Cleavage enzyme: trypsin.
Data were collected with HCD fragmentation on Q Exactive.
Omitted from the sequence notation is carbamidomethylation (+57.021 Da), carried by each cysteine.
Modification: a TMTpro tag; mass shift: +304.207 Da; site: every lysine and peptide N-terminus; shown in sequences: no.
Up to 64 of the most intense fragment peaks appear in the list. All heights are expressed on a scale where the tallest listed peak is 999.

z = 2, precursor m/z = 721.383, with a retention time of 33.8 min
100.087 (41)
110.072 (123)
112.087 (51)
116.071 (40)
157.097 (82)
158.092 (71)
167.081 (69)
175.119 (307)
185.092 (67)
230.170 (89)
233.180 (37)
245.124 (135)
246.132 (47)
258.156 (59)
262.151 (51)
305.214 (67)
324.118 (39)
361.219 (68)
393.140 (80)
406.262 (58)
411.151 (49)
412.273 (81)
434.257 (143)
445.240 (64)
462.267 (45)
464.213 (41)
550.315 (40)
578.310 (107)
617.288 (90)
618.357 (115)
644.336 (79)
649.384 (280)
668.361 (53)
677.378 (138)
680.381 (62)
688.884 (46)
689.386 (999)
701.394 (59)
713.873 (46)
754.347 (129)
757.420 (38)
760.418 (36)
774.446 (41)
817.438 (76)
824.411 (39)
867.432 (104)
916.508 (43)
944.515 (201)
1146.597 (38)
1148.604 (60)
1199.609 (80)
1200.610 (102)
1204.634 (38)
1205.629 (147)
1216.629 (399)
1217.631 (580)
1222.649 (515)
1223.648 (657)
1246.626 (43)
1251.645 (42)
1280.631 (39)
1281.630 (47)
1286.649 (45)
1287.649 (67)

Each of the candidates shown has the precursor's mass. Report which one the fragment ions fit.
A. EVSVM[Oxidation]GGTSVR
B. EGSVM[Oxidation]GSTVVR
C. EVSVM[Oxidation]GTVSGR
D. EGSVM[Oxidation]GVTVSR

D, namely EGSVM[Oxidation]GVTVSR.

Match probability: 99%
Peak identities: y1 at 175.119, y2 at 262.151, y3 at 361.219, y4 at 462.267, y6 at 618.357, b1 at 434.257, b3 at 578.310, b4 at 677.378, b5 at 824.411, y1-NH3 at 158.092, y2-NH3 at 245.124, y4-NH3 at 445.240, y7-CH4SO at 701.394, y10-CH4SO at 944.515, b5-CH4SO at 760.418, b6-CH4SO at 817.438, b7-CH4SO at 916.508, a1 at 406.262, a3 at 550.315, a4 at 649.384, prec-CH4SO 2+ at 689.386, Imm-R-NH3 at 112.087, tag ion at 305.214